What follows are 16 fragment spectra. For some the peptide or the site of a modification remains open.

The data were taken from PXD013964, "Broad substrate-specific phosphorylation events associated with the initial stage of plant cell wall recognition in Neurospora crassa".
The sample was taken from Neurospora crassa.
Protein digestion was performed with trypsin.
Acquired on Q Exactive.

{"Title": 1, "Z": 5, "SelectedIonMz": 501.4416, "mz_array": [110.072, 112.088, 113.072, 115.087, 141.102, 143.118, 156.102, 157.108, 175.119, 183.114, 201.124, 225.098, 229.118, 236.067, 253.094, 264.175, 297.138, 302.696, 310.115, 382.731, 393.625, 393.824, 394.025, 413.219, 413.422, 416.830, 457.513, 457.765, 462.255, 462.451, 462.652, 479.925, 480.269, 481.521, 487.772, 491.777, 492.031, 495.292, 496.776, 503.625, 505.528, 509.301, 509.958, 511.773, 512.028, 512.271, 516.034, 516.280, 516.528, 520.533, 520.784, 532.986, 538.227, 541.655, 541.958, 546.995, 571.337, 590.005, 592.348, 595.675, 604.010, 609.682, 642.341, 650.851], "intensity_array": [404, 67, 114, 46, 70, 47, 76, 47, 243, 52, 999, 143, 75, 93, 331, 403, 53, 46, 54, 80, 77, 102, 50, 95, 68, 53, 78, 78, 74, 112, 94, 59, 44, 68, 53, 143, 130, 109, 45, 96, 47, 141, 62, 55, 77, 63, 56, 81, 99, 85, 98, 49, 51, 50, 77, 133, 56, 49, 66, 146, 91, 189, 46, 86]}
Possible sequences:
1) DIDHGMIS[Phospho]VRPPSRPAS[Phospho]PVRR (50%)
2) DIDHGMISVRPPS[Phospho]RPAS[Phospho]PVRR (35%)
The peaks do not settle the modification site.
Observed mass: 2502.172 Da
Marked peaks for the leading candidate:
Imm-H: 110.07
Imm-R-NH3: 112.09
y1-H2O+: 157.11
y1+: 175.12
a2+: 201.12
b2+: 229.12
y4++: 264.18
internal-DHG: 310.12
y7-H3PO4++: 382.73
b5+: 538.23

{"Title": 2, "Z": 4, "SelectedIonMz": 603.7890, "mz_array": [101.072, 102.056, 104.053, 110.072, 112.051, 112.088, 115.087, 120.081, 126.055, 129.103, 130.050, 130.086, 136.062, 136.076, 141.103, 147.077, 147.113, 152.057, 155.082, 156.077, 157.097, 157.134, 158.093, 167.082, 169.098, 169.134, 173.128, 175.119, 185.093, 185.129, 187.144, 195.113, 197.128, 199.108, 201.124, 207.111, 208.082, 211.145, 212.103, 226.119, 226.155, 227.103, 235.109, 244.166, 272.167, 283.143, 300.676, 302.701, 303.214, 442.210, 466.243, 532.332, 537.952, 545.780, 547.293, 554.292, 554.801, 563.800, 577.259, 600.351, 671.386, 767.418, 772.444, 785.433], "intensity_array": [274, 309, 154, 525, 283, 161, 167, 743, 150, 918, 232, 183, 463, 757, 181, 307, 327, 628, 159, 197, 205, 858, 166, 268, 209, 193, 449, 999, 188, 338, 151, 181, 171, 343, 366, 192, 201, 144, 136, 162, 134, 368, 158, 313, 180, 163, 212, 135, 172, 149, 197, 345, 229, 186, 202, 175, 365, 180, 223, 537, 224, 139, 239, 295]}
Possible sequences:
1) ALSLAS[Phospho]TKGGSSDAENATAPAEKR (25%)
2) ALSLASTKGGSS[Phospho]DAENATAPAEKR (15%)
3) ALSLASTKGGS[Phospho]SDAENATAPAEKR (15%)
4) ALS[Phospho]LASTKGGSSDAENATAPAEKR (15%)
The peaks do not settle the modification site.
Observed mass: 2411.127 Da
Marked peaks for the leading candidate:
Imm-E: 102.06
Imm-R-NH3: 112.09
a2+: 157.13
y1-NH3+: 158.09
y1+: 175.12
b2+: 185.13
a3+: 244.17
y5++: 300.68
y2+: 303.21
y5+: 600.35
y6+: 671.39
y7+: 772.44

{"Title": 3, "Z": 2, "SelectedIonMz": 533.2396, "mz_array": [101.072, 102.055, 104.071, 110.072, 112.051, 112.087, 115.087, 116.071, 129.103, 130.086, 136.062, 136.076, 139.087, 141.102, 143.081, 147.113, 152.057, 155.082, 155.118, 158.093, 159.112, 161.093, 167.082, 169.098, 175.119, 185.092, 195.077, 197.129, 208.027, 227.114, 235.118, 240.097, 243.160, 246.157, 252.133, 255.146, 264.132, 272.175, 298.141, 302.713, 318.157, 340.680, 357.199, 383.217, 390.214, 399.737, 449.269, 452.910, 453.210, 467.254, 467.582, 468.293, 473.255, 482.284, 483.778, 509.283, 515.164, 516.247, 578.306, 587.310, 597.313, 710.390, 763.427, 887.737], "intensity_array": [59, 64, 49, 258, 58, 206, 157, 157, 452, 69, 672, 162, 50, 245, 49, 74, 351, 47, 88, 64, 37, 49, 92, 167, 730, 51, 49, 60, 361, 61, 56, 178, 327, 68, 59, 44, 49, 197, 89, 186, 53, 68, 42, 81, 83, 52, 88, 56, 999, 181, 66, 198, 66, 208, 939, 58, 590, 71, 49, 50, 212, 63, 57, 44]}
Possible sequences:
1) S[Phospho]TSLDVHAR (45%)
2) STS[Phospho]LDVHAR (40%)
3) ST[Phospho]SLDVHAR (15%)
The peaks do not settle the modification site.
Observed mass: 1064.465 Da
Marked peaks for the leading candidate:
Imm-H: 110.07
Imm-R-NH3: 112.09
y1-NH3+: 158.09
y1+: 175.12
y2+: 246.16
y3+: 383.22
y7-H2O++: 390.21
y4+: 482.28
y5+: 597.31
y6+: 710.39

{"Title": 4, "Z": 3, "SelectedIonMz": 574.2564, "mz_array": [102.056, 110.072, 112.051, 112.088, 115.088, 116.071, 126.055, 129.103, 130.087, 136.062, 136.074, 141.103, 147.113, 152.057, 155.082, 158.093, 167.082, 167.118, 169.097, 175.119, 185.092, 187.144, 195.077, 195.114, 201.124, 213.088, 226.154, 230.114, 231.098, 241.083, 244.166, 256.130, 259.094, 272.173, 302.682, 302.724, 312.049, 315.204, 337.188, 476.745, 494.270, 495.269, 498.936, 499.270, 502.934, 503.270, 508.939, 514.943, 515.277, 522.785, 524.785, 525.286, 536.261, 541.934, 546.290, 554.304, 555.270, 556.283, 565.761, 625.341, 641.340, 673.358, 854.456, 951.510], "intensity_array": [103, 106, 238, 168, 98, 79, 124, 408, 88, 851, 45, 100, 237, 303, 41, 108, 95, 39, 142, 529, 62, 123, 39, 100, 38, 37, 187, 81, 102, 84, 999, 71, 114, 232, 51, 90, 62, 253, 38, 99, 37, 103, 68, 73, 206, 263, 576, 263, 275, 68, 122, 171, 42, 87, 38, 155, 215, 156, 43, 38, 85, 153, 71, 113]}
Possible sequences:
1) RS[Phospho]S[Phospho]SVAGSRPGLSGSR (10%)
2) RS[Phospho]SS[Phospho]VAGSRPGLSGSR (10%)
3) RS[Phospho]SSVAGS[Phospho]RPGLSGSR (10%)
4) RSSS[Phospho]VAGS[Phospho]RPGLSGSR (10%)
The peaks do not settle the modification site.
Observed mass: 1719.747 Da
Marked peaks for the leading candidate:
Imm-R-NH3: 112.09
y1-NH3+: 158.09
y1+: 175.12
y7++: 337.19
y11++: 522.79
y7+: 673.36

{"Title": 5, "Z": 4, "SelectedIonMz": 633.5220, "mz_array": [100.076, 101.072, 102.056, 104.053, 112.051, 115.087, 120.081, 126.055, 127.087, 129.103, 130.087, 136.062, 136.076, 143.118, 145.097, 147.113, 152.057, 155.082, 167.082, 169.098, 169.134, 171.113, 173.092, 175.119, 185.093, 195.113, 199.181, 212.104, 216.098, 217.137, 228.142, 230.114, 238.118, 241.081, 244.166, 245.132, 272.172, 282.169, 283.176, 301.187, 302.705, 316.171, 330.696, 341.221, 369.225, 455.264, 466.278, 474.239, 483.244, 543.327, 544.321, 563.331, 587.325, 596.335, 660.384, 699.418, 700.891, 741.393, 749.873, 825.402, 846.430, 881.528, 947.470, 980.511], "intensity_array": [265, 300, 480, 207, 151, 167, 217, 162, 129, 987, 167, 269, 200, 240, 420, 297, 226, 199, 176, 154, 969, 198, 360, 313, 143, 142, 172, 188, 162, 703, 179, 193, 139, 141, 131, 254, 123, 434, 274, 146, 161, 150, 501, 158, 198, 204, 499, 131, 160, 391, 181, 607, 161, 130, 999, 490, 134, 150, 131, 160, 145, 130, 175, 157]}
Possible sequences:
1) LMAATQEES[Phospho]DEEMEDAKPNGKK (40%)
2) LMAAT[Phospho]QEESDEEMEDAKPNGKK (20%)
The peaks do not settle the modification site.
Observed mass: 2530.059 Da
Marked peaks for the leading candidate:
Imm-Q: 101.07
Imm-E: 102.06
Imm-M: 104.05
y1-H2O+: 129.10
y1-NH3+: 130.09
y1+: 147.11
a2+: 217.14
b2+: 245.13
b3+: 316.17
y5+: 543.33

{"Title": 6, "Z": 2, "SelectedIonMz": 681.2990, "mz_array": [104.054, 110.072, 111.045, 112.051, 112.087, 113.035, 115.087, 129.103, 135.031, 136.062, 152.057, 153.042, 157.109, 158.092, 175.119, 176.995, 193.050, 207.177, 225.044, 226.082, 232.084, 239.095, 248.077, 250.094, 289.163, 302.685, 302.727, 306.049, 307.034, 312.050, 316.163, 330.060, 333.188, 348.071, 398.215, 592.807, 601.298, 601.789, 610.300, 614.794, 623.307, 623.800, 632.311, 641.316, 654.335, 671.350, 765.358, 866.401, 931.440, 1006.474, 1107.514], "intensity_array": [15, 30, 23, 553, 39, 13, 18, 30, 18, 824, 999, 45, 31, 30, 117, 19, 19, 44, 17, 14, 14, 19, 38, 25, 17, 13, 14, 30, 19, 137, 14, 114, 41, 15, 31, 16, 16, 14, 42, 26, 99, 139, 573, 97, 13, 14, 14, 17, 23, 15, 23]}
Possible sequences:
1) RTAS[Phospho]TATMESAR (75%)
2) RT[Phospho]ASTATMESAR (20%)
The peaks do not settle the modification site.
Observed mass: 1360.583 Da
Marked peaks for the leading candidate:
Imm-M: 104.05
Imm-R-NH3: 112.09
y1-H2O+: 157.11
y1-NH3+: 158.09
y1+: 175.12
y3-NH3+: 316.16
y3+: 333.19
b4-H3PO4+: 398.22
prec-H3PO4++: 632.31
b7-H3PO4+: 671.35
y7+: 765.36
y8+: 866.40
b9-H3PO4+: 931.44
y10-H3PO4+: 1006.47
y11-H3PO4+: 1107.51

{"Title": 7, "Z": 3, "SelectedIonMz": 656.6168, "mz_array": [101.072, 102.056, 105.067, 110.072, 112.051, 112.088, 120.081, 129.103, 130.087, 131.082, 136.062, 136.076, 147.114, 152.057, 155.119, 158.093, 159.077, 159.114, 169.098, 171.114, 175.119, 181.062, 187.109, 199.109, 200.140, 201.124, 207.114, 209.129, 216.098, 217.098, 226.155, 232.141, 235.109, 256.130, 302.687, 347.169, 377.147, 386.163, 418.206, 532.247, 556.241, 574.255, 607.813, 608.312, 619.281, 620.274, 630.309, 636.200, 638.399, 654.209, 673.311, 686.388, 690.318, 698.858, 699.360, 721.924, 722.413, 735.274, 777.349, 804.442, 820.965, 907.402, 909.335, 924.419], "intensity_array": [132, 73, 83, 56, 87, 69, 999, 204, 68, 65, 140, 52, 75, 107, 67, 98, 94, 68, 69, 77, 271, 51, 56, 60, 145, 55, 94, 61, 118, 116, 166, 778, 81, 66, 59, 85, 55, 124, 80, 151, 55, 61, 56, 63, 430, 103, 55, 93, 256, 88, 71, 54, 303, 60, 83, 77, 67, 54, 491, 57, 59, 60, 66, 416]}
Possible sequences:
1) SQS[Phospho]TSTVSSVFSASNADGR (35%)
2) SQST[Phospho]STVSSVFSASNADGR (20%)
3) SQSTS[Phospho]TVSSVFSASNADGR (10%)
4) SQSTSTVS[Phospho]SVFSASNADGR (10%)
The peaks do not settle the modification site.
Observed mass: 1966.829 Da
Marked peaks for the leading candidate:
Imm-Q: 101.07
Imm-R-NH3: 112.09
Imm-F: 120.08
internal-SA-CO: 131.08
y1-NH3+: 158.09
internal-SA: 159.08
internal-VS-CO: 159.11
internal-VS-H2O: 169.10
y1+: 175.12
internal-VS: 187.11
internal-TV: 201.12
internal-FS-CO: 207.11
b2+: 216.10
internal-FS-H2O: 217.10
y2+: 232.14
internal-FS: 235.11
y3+: 347.17
b4-H3PO4+: 386.16
y4+: 418.21
y5+: 532.25
y6+: 619.28
b6-H2O+: 654.21
b7-H3PO4+: 673.31
y7+: 690.32
y8+: 777.35
y9-NH3+: 907.40
y9+: 924.42

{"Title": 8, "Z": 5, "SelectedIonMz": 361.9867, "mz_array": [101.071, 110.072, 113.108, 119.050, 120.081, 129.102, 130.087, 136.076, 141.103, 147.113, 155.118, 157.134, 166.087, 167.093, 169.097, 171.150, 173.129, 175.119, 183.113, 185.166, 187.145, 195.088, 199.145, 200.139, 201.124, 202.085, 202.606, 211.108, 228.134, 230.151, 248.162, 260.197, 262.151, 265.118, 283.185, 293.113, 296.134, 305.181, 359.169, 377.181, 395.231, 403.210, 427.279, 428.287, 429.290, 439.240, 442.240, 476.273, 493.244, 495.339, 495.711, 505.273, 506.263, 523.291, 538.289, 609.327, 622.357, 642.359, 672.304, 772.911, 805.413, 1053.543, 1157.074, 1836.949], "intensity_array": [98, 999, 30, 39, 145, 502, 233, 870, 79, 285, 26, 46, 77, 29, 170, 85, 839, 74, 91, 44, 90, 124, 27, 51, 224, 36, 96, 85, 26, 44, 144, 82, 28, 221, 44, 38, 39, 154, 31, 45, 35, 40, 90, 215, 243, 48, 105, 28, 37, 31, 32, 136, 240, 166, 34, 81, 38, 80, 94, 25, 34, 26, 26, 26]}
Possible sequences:
1) NLNGHTINHYSIHGTK (90%)
Calculated monoisotopic mass: 1804.8969 Da
Matched intensity: 45%
Observed mass: 1804.897 Da
Order taken from the database: N1-L2, N3-H9, S11-I12
Marked peaks:
Imm-H: 110.07
y1-H2O+: 129.10
y1-NH3+: 130.09
Imm-Y: 136.08
y1+: 147.11
a2+: 200.14
b2-NH3+: 211.11
b2+: 228.13
y2-H2O+: 230.15
y2+: 248.16
internal-GHT: 296.13
y3+: 305.18
y7++: 403.21
y4+: 442.24
y5-NH3+: 538.29
y6+: 642.36
y7+: 805.41

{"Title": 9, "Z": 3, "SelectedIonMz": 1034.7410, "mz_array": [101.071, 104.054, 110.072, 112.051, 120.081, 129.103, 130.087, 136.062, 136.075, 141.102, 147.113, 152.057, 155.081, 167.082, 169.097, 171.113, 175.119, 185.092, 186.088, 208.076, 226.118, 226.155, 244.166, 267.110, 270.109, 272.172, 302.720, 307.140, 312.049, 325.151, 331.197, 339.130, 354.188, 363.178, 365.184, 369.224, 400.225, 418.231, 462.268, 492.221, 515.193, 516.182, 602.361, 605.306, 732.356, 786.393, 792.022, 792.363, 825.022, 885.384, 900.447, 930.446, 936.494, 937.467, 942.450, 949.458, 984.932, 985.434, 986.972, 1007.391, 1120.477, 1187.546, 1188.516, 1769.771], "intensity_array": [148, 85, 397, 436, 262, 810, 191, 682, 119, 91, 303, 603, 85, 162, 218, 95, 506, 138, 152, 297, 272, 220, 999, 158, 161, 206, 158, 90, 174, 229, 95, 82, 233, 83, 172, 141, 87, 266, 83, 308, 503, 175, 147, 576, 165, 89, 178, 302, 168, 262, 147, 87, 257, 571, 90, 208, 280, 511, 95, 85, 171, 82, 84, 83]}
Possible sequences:
1) QGTMDPGAHELPGS[Phospho]DTEDHYS[Phospho]DAISSPK (50%)
2) QGTMDPGAHELPGSDT[Phospho]EDHYS[Phospho]DAISSPK (35%)
The peaks do not settle the modification site.
Observed mass: 3101.201 Da
Marked peaks for the leading candidate:
a1+: 101.07
Imm-M: 104.05
Imm-H: 110.07
y1-H2O+: 129.10
y1-NH3+: 130.09
Imm-Y: 136.08
y1+: 147.11
b2+: 186.09
internal-PGA: 226.12
y2-H2O+: 226.16
y2+: 244.17
b3-NH3+: 270.11
y3+: 331.20
internal-PGAH: 363.18
y4+: 418.23
internal-PGAHE: 492.22
b5-H2O+: 515.19
b5-NH3+: 516.18
internal-PGAHEL: 605.31
y9-H3PO4+: 949.46
b10-NH3+: 1007.39
b11-NH3+: 1120.48

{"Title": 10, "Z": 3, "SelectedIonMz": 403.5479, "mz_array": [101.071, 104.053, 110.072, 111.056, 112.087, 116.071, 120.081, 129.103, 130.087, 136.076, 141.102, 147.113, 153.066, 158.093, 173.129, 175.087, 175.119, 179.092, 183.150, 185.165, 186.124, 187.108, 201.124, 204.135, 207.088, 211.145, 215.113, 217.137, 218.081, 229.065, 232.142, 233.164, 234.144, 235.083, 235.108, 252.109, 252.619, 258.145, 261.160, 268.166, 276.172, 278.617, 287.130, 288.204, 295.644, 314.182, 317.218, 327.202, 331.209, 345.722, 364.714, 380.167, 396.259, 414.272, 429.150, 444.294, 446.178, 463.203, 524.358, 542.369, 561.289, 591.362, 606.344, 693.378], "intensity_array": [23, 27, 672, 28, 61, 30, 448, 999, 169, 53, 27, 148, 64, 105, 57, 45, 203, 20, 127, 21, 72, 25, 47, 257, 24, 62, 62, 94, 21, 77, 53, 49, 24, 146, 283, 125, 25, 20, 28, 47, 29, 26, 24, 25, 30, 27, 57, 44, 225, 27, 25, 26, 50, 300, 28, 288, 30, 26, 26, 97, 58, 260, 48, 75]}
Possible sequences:
1) NHGATHFIVGR (99%)
Calculated monoisotopic mass: 1207.6210 Da
Matched intensity: 42%
Observed mass: 1207.622 Da
Order taken from the database: N1-H2, G3-A4
Marked peaks:
Imm-H: 110.07
Imm-R-NH3: 112.09
Imm-F: 120.08
y1-NH3+: 158.09
y1+: 175.12
y2-NH3+: 215.11
y2+: 232.14
internal-FI-CO: 233.16
b2-NH3+: 235.08
b2+: 252.11
internal-FI: 261.16
y3-NH3+: 314.18
y3+: 331.21
y6++: 364.71
b4+: 380.17
y4+: 444.29
b5-H2O+: 463.20
y5+: 591.36

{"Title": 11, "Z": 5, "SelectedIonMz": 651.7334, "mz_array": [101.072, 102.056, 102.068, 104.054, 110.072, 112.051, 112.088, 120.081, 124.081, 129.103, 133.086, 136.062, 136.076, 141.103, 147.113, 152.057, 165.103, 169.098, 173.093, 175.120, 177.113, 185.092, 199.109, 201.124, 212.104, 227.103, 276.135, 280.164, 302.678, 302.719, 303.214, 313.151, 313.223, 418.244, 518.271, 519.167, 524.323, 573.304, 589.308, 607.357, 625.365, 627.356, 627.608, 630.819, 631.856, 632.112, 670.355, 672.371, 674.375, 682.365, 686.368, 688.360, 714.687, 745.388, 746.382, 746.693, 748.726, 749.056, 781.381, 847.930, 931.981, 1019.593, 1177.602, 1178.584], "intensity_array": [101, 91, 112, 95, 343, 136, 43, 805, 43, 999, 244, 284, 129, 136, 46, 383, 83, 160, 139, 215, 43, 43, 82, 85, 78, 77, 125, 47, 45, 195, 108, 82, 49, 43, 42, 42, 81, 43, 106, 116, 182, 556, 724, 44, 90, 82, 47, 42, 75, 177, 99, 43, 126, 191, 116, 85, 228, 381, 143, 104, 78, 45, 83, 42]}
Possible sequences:
1) KLAPNTPPSLFQPAPSHIT[Phospho]PPHTPTEDRK (80%)
2) KLAPNTPPSLFQPAPS[Phospho]HITPPHTPTEDRK (5%)
The peaks do not settle the modification site.
Observed mass: 3253.631 Da
Marked peaks for the leading candidate:
Imm-Q: 101.07
Imm-E: 102.06
Imm-H: 110.07
Imm-R-NH3: 112.09
Imm-F: 120.08
y1-H2O+: 129.10
y1+: 147.11
y2+: 303.21
internal-PNT: 313.15
b3+: 313.22
y3+: 418.24
b5+: 524.32
internal-PSLFQ: 573.30
y10++: 589.31
b6-H2O+: 607.36
b6+: 625.37
y11-H3PO4++: 630.82
internal-PPSLFQ: 670.36
y6+: 745.39
y15-H3PO4++: 847.93
y17-H3PO4++: 931.98
b10+: 1019.59
y10+: 1177.60

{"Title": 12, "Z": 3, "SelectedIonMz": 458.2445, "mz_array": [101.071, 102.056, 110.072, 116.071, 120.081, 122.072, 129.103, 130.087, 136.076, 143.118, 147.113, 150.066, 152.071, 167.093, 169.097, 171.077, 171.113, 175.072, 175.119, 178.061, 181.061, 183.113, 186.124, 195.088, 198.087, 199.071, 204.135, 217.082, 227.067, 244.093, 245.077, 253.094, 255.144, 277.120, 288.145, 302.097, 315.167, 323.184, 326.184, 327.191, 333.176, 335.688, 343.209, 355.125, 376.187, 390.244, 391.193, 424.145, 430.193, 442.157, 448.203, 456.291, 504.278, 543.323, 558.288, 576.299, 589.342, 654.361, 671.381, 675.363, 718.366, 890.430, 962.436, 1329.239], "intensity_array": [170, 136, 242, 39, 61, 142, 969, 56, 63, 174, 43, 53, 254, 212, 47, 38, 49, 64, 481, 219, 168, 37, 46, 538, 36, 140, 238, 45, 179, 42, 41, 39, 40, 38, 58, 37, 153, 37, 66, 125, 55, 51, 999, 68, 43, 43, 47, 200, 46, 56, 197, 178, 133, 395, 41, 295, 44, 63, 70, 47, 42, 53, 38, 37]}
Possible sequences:
1) GHKFEVVKDEGK (99%)
Calculated monoisotopic mass: 1371.7147 Da
Matched intensity: 39%
Observed mass: 1371.712 Da
Order taken from the database: G1-H2, F4-V6
Marked peaks:
Imm-E: 102.06
Imm-H: 110.07
Imm-F: 120.08
y1-H2O+: 129.10
y1-NH3+: 130.09
y1+: 147.11
y3++: 167.09
y2-H2O+: 186.12
b2+: 195.09
y2+: 204.14
internal-DEG: 302.10
y3-H2O+: 315.17
b3+: 323.18
y3+: 333.18
internal-FEV: 376.19
y4-H2O+: 430.19
y4+: 448.20
y5-H2O+: 558.29
y5+: 576.30
y6+: 675.36

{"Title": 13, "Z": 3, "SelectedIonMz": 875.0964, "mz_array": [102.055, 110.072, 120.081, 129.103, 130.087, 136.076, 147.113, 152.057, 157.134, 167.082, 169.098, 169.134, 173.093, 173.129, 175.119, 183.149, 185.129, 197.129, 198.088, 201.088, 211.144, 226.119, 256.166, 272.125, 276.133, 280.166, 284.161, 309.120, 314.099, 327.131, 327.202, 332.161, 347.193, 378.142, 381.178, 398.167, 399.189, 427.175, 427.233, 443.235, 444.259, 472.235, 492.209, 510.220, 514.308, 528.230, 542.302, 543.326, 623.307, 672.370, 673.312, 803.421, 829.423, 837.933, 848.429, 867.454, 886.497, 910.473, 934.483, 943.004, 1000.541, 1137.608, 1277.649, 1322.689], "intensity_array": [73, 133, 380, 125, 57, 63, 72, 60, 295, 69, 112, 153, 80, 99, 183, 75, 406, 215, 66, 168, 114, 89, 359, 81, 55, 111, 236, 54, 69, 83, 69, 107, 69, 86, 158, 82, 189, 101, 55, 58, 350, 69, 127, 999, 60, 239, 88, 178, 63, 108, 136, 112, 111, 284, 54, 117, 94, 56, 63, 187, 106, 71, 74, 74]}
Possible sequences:
1) [Gln->pyro-Glu]-QDSLTIPLS[Phospho]PSVANHNTIEVPATR (98%)
Calculated monoisotopic mass: 2622.2691 Da
Matched intensity: 41%
Observed mass: 2622.267 Da
Order taken from the database: Q1-S3, L4-T5, I6-S9, P10-V12, A13-N14, T17-I18, P21-T23
Marked peaks:
Imm-E: 102.06
Imm-H: 110.07
y1+: 175.12
internal-PSV: 284.16
b3+: 314.10
internal-PLS[Phospho]: 378.14
y4-NH3+: 427.23
y4+: 444.26
b5-H2O+: 510.22
b5+: 528.23
y5+: 543.33
b6-H2O+: 623.31
y6+: 672.37
y15++: 803.42
y16-H3PO4++: 837.93
y8+: 886.50
y18-H3PO4++: 943.00
y9+: 1000.54
y10+: 1137.61
y12+: 1322.69

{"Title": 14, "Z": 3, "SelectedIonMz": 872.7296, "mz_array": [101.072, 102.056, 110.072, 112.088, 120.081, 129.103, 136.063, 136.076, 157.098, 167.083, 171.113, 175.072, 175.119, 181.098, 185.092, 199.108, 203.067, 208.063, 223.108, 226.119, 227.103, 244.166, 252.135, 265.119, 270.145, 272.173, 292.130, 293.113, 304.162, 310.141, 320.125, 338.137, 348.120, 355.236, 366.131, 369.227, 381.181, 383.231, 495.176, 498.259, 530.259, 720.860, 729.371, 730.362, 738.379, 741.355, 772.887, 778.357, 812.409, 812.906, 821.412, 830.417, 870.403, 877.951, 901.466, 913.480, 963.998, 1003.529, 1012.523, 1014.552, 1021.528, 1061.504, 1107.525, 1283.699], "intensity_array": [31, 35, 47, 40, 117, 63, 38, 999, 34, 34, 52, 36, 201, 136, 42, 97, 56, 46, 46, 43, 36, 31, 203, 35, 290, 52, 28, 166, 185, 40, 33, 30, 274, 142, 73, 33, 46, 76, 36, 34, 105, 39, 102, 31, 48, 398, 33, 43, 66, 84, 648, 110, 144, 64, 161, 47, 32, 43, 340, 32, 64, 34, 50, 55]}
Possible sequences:
1) DSYEPTAIPSPPRPWT[Phospho]PNPEER (98%)
Calculated monoisotopic mass: 2615.1693 Da
Matched intensity: 76%
Observed mass: 2615.167 Da
Order taken from the database: D1-S2, P5-I8, P9-S10, P11-T16, P17-N18, P19-E20
Marked peaks:
Imm-E: 102.06
Imm-R-NH3: 112.09
Imm-Y: 136.08
internal-PS-CO: 157.10
internal-PS-H2O: 167.08
internal-PT-CO: 171.11
a2+: 175.07
y1+: 175.12
internal-PT-H2O: 181.10
internal-PS: 185.09
internal-PT: 199.11
b2+: 203.07
internal-EP: 227.10
internal-PTA-H2O: 252.14
internal-YE-CO: 265.12
internal-PTA: 270.15
internal-YE: 293.11
y2+: 304.16
a3+: 338.14
b3-H2O+: 348.12
b3+: 366.13
internal-PTAI: 383.23
b4+: 495.18
y4+: 530.26
y12-H3PO4++: 729.37
y6+: 741.36
y13-H3PO4++: 772.89
y12++: 778.36
y14-H3PO4++: 821.41
y14++: 870.40
y15-H3PO4++: 877.95
y16-H3PO4++: 913.48
y17-H3PO4++: 964.00
y18-H3PO4++: 1012.52
y18++: 1061.50
y9-H3PO4+: 1107.53

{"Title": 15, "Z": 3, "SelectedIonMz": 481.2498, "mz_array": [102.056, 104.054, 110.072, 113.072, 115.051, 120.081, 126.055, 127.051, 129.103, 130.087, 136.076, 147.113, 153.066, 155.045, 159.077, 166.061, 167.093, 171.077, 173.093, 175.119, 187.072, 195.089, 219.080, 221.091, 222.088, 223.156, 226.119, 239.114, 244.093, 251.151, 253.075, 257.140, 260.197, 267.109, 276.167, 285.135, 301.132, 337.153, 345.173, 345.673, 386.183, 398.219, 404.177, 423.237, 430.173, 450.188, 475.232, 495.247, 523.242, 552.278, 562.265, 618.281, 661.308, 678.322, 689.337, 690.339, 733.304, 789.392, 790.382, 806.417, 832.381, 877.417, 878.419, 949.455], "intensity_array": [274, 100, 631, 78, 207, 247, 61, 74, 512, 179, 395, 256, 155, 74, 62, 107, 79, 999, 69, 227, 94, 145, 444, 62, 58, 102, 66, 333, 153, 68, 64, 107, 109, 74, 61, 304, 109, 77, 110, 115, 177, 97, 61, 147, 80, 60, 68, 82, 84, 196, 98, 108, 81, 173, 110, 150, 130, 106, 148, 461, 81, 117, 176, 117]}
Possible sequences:
1) THFHIPYRENK (99%)
Calculated monoisotopic mass: 1440.7262 Da
Matched intensity: 36%
Observed mass: 1440.728 Da
Order taken from the database: T1-H2, P6-N10
Marked peaks:
Imm-E: 102.06
Imm-H: 110.07
Imm-F: 120.08
y1-H2O+: 129.10
y1-NH3+: 130.09
Imm-Y: 136.08
y1+: 147.11
b2+: 239.11
b3+: 386.18
internal-FHI: 398.22
a4+: 495.25
b4+: 523.24
y6-NH3+: 789.39
y6+: 806.42

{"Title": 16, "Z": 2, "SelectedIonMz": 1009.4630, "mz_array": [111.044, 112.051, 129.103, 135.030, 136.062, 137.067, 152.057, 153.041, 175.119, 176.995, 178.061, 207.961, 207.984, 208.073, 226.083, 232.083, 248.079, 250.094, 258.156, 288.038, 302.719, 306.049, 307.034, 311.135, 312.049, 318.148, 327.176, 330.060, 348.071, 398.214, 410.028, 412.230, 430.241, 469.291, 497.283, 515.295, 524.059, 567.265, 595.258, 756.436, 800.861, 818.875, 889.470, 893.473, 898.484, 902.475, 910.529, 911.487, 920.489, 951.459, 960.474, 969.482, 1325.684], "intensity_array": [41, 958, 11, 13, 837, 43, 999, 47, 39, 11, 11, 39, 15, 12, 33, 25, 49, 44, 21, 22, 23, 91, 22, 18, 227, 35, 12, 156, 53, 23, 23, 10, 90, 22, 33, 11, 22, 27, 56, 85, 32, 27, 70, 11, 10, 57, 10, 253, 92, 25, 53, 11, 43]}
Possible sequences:
1) RTS[Phospho]AVPSSTGAS[Phospho]PTKPSAR (65%)
2) RTS[Phospho]AVPSS[Phospho]TGASPTKPSAR (5%)
3) RTS[Phospho]AVPS[Phospho]STGASPTKPSAR (5%)
4) RTS[Phospho]AVPSST[Phospho]GASPTKPSAR (5%)
The peaks do not settle the modification site.
Observed mass: 2016.911 Da
Marked peaks for the leading candidate:
y1+: 175.12
b2+: 258.16
b3-H3PO4+: 327.18
b4-H3PO4+: 398.21
y4-H2O+: 412.23
y4+: 430.24
b5-H3PO4+: 497.28
a5+: 567.27
b5+: 595.26
y7+: 756.44
prec-H3PO4++: 960.47
y14-H3PO4+: 1325.68